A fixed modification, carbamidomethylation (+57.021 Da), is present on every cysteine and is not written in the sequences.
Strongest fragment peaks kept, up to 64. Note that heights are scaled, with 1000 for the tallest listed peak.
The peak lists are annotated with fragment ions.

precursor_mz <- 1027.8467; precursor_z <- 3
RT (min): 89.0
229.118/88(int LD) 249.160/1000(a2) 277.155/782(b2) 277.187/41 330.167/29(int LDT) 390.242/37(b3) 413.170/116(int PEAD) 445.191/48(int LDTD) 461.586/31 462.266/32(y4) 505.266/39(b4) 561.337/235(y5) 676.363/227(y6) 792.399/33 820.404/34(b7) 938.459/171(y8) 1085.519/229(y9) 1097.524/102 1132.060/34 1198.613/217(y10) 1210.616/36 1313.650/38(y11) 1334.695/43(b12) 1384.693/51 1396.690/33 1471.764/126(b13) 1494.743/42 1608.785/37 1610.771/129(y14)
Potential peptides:
1. YLLDTDVTTVGRHPEADIFFDDVTVSR - 70%
2. YLLDTDVTTVGRHPEADLFFDDVTVSR - 30%

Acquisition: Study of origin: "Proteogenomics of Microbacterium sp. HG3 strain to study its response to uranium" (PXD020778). The biological material was derived from Microbacterium sp. Recorded for this sample: strain: HG3. The protease here was trypsin. For these measurements the instrument was Q Exactive HF.